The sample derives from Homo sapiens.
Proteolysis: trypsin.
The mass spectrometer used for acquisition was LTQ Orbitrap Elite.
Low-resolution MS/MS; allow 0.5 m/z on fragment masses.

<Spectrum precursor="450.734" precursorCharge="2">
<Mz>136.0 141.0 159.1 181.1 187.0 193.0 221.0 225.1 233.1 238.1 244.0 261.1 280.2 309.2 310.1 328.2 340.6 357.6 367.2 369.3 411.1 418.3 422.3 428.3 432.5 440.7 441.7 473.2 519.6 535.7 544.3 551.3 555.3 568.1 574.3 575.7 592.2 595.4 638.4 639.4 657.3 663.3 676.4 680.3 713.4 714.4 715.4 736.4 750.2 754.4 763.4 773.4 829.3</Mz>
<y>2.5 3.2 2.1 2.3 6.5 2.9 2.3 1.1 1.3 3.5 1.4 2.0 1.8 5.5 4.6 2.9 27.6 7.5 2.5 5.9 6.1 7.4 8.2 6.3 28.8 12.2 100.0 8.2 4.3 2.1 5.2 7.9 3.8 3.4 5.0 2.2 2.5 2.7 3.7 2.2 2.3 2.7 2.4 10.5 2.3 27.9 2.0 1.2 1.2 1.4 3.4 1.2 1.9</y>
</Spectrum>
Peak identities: 238.1 is y2 +SK[Label:2H(4)]; 309.2 is y3 +A; 422.3 is y4 +I; 551.3 is y5 +E; 714.4 is y6 +Y; 187.0 is b2 +AD; 592.2 is b5 +YEI; 663.3 is b6 +A; 159.1 is a2; 441.7 is prec-18^2+; 136.0 is imm. Y; 715.4 is y6 isotope
Best hit: ADYEIASK[Label:2H(4)] (99%)
Mods: a SILAC label on K8; Elemental formula: C39H57[2H]4N9O15; Theoretical neutral mass: 899.4538 Da; Bond coverage: 5 of 7; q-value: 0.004; Measured neutral mass: 899.453 Da; Residues the ladder does not order: A1-D2, S7-K8